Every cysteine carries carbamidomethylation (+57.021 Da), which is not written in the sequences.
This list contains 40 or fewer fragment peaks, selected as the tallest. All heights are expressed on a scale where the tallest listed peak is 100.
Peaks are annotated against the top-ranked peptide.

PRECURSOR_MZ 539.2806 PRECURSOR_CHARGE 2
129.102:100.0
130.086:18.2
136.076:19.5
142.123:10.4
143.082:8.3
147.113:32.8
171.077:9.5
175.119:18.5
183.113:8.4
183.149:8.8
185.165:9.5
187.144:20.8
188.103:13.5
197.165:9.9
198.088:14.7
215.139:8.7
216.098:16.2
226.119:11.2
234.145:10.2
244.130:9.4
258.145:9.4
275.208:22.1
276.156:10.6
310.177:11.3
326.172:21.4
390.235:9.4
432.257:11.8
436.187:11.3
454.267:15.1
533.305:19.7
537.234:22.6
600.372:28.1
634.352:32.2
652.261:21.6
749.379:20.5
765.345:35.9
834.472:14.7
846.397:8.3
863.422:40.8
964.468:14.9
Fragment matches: y1 +R at 175.119 | y4 +SLG at 432.257 | y5 +T at 533.305 | y6 +T at 634.352 | y7 +D at 749.379 | y8 +N at 863.422 | y9 +T at 964.468 | b2 +LT at 215.139 | y8-NH3 at 846.397 | a2 at 187.144 | internal-SLG at 258.145
Peptide candidates:
#1 LTNDTTSLGR | 0.99
Modified residues: none
Chemical formula: C43H76N14O18
Calculated mass: 1076.5462 Da
Precursor mass error: +0.4 ppm
Cleavages seen: 7 of 9
Protein match: ABC transporter, ATP-binding protein (lmrA, D5RAK7)
Protein positions: 126-135
Taxon: Fusobacterium nucleatum
Observed mass: 1076.547 Da
Apparently also in the isolation window: NTVLDTCEK/2 at m/z 540.26, with y1 at 147.113 | b2 at 216.098 | y2 at 276.156 | y3 at 436.187 | y4 at 537.234 | y5 at 652.261 | y6 at 765.345

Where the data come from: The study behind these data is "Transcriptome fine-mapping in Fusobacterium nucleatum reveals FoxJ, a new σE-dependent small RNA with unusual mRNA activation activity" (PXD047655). This one is from Fusobacterium nucleatum subsp. nucleatum ATCC 23726. Sample conditions: strain: ATCC 23726; material: cells; genome: NZ_CP028109.1. Peptides were produced with trypsin as the protease. The mass spectrometer used was Orbitrap Fusion, with HCD as the fragmentation method.